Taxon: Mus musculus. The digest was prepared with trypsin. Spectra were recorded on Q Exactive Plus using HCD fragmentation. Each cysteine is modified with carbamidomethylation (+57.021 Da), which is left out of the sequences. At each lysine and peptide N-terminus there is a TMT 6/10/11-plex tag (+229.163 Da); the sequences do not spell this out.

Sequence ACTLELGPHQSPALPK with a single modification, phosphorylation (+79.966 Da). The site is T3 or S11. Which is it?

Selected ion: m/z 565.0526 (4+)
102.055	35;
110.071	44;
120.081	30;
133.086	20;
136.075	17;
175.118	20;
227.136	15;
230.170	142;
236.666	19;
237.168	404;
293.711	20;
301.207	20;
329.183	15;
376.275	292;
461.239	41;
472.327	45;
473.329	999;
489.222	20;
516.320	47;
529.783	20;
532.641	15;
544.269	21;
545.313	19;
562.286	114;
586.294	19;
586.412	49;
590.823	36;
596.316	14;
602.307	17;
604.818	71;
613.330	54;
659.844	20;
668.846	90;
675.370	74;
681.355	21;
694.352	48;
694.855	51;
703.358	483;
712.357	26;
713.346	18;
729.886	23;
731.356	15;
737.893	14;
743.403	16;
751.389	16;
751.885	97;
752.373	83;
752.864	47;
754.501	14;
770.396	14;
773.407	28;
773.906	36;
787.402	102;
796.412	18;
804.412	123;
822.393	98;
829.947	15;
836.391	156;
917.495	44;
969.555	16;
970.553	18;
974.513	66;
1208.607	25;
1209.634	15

The modified site is S11, giving ACTLELGPHQS[Phospho]PALPK. Compatible with b3 at 562.286, b10++ at 668.846 and b5 at 804.412: S11. Not compatible: T3.

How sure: almost certain
Labelled peaks: 102.06: imm. E; 110.07: imm. H; 230.17: whole tag; 237.17: y2++; 293.71: y3++; 301.21: b1; 376.28: y1; 461.24: b2; 473.33: y2; 544.27: b3-H2O; 562.29: b3; 586.41: y3; 604.82: b9++; 659.84: b10-H2O++; 668.85: b10++; 675.37: b4; 703.36: b11-H3PO4++; 751.89: b12-H3PO4++; 754.50: y5; 787.40: b13-H3PO4++; 804.41: b5; 836.39: b13++; 917.50: b6; 974.51: b7